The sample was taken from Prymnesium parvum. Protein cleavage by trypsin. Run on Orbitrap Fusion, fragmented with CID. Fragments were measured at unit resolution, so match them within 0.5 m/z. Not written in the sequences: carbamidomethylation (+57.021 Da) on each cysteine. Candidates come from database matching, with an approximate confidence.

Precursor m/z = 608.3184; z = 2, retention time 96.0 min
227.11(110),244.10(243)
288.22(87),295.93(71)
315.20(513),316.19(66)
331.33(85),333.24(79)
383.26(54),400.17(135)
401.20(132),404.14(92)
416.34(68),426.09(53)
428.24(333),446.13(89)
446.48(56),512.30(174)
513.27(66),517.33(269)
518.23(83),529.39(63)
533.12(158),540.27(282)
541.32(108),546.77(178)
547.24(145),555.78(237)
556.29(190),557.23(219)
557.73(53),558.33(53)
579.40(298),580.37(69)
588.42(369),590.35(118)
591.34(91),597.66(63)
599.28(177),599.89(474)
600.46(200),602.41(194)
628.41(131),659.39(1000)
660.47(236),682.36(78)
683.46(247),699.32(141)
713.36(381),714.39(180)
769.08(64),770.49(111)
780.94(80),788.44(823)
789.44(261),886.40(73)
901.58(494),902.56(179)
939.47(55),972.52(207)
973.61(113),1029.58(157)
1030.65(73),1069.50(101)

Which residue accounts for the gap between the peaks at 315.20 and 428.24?
The distance between the peaks is 113.04, which fits the residue mass of leucine or isoleucine (L/I), 113.08.

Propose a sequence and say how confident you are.
WGALEAAADALK (prob. 0.99)

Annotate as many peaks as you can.
mz,ion
331.33,y3+ +ALK
517.33,y5+ +AD
588.42,y6+ +A
659.39,y7+ +A
788.44,y8+ +E
901.58,y9+ +L
972.52,y10+ +A
1029.58,y11+ +G
244.10,b2+ +WG
315.20,b3+ +A
428.24,b4+ +L
557.23,b5+ +E
628.41,b6+ +A
699.32,b7+ +A
770.49,b8+ +A
1069.50,b11+ +DAL
682.36,b7-NH3+
939.47,b10-NH3+
400.17,a4+
529.39,a5+
599.28,prec-H2O++
518.23,y5+ isotope
660.47,y7+ isotope
789.44,y8+ isotope
902.56,y9+ isotope
973.61,y10+ isotope
1030.65,y11+ isotope

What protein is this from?
Calponin-homology (CH) domain-containing protein (AB1Y20_010814, A0AB34ISG1), residues 560 to 571.